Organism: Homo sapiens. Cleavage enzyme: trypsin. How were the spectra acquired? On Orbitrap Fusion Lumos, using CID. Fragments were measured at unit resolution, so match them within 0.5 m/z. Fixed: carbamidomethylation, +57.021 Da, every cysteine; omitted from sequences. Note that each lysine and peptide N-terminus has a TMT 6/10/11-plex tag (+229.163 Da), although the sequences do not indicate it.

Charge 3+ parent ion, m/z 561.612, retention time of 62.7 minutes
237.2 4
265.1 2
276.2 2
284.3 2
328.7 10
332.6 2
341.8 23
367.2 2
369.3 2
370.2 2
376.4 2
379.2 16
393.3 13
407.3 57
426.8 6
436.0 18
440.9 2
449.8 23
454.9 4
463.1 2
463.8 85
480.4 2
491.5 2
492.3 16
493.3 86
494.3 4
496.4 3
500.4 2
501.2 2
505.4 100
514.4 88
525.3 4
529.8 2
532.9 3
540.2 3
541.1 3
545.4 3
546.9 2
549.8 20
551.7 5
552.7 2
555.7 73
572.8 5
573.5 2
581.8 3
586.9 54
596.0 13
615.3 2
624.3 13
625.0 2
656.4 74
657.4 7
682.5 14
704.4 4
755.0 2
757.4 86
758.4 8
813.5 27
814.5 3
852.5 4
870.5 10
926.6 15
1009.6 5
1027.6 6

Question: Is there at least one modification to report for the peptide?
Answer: No modification to report.

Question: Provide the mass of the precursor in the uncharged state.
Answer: M = (m/z − 1.00728) × 3 = 1681.814 Da.

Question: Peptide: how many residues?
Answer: 12 amino acid residues.

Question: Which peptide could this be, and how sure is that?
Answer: HLSDMLTYGCTR
Estimated confidence: firm, 99%

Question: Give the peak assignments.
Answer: 505.4 -> b7-H2O^2 | 514.4 -> b7^2 | 757.4 -> y6 | 493.3 -> y4 | 463.8 -> b6^2 | 656.4 -> y5 | 555.7 -> precursor-H2O^3 | 407.3 -> b5^2 | 586.9 -> b8-H2O^2 | 813.5 -> b5 | 341.8 -> b4^2 | 549.8 -> y9-H2O^2 | 436.0 -> y7^2 | 379.2 -> y6^2 | 492.3 -> y8-H2O^2 | 926.6 -> b6 | 682.5 -> b4 | 596.0 -> b8^2 | 624.3 -> b9^2 | 870.5 -> y7 | 328.7 -> y5^2 | 758.4 -> y6 iso1 | 657.4 -> y5 iso1 | 1027.6 -> b7 | 426.8 -> y7-H2O^2 | 1009.6 -> b7-H2O | 704.4 -> b10^2 | 494.3 -> y4 iso1 | 852.5 -> y7-H2O | 454.9 -> b6-H2O^2 | 814.5 -> b5 iso1 | 480.4 -> b2 | 755.0 -> b11^2 | 284.3 -> b3^2 | 276.2 -> y2

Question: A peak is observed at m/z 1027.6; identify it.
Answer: mz=1027.6; ion=b7; description=the first 7 residues (HLSDMLT), charge 1+

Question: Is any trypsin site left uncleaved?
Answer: Missed sites: 0.